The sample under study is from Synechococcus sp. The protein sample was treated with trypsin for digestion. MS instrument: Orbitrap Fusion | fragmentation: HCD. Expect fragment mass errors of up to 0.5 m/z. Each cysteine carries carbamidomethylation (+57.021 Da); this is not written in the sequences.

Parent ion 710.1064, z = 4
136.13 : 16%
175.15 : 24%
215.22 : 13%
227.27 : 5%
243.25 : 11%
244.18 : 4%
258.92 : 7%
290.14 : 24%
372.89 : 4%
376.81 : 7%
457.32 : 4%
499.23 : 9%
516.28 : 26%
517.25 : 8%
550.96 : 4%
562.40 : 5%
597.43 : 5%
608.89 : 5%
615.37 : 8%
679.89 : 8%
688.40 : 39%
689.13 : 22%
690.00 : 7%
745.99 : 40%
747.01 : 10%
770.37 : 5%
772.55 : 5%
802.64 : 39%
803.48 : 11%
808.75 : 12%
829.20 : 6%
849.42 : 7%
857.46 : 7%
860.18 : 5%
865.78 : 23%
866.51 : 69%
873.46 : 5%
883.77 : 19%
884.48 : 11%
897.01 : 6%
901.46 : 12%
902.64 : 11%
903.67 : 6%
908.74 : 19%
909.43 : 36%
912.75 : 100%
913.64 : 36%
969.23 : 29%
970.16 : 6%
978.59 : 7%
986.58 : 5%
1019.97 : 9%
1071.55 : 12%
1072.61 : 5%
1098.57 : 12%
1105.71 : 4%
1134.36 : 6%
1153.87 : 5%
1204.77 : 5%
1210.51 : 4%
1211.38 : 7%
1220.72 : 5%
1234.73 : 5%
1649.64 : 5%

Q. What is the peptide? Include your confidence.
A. LEGDRQTTLGYIDQLRESFVPEDR
Posterior probability: 99%
Also possible: none

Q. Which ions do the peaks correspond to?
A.
- y(1), 175.15
- y(2), 290.14
- y(4), 516.28
- y(5), 615.37
- y(7), 849.42
- y(8), 978.59
- y(11)^2+, 688.40
- y(12)^2+, 745.99
- y(13)^2+, 802.64
- y(14)^2+, 883.77
- y(15)^2+, 912.75
- y(16)^2+, 969.23
- y(17)^2+, 1019.97
- y(19)^2+, 1134.36
- y(20)^3+, 808.75
- y(22)^3+, 865.78
- y(23)^3+, 908.74
- b(2), 243.25
- b(8), 901.46
- b(10), 1071.55
- b(11), 1234.73
- y(4)-17, 499.23
- y(5)-18, 597.43
- a(2), 215.22
- a(8), 873.46
- imm. Y, 136.13
- y(4) 13C, 517.25
- b(10) 13C, 1072.61

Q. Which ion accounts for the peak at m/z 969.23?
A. Ion: y(16)^2+. m/z: 969.23. Corresponds to the last 16 residues (LGYIDQLRESFVPEDR), charge 2+.

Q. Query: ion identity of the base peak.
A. The ion observed at m/z 912.75 is y(15)^2+. It represents the last 15 residues (GYIDQLRESFVPEDR), charge 2+.

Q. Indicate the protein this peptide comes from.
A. Ribulose bisphosphate carboxylase large chain (rbcL, A0A2P7EFT0, Synechococcus lacustris), residues 327 to 350.